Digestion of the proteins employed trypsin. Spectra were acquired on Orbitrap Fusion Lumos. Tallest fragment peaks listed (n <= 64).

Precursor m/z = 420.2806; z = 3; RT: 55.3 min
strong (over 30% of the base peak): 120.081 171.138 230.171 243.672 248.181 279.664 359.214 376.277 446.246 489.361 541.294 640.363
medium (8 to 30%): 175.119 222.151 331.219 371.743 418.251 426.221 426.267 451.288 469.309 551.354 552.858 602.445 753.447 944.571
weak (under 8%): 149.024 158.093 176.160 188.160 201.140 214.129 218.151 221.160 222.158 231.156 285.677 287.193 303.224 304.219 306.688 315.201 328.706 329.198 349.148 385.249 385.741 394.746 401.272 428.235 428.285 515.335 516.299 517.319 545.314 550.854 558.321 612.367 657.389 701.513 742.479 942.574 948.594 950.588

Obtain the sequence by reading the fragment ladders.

Since the precursor at m/z 420.2806 has charge 3+, its neutral mass is 1257.820 Da.

Here is the y series, read from the C-terminus and starting from water plus a proton (19.018):
y1 376.277: +357.259 = K(+229.16)
y2 489.361: +113.084 = L/I
y3 602.445: +113.084 = L/I
y4 701.513: +99.068 = V
Gap from the last y ion to MH+: 557.31 = a gap of unknown composition

Reading from the N-terminal end, the b series starts at a proton (1.007):
b1 287.193: +286.186 = G with the terminal +229.16
b3 558.321: +271.128 = maybe D + R; order not shown
b4 657.389: +99.068 = V
How far from the last b ion to MH+ minus water? 583.43 = a gap of unknown composition

Together the steps give (+229.16)-G(271.128 Da)VLLK(+229.16), with each open stretch written as its mass. Any L could be I.

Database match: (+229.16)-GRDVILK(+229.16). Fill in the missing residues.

Gap 271.128 -> RD (271.128)
Total: 1257.817 Da calculated, 1257.820 Da from the precursor.

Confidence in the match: 99%
Interpreted peaks:
ion	m/z
y1 +K(+229.16)	376.277
y2 +L	489.361
y3 +I	602.445
y4 +V	701.513
b1 +(+229.16)-G	287.193
b2²⁺ +R	222.151
b3 +D	558.321
b3²⁺	279.664
b4 +V	657.389
b4²⁺	329.198
b5²⁺ +I	385.741
b2-NH3	426.267
b3-NH3	541.294
b4-NH3	640.363
b5-NH3	753.447
intact tag	230.171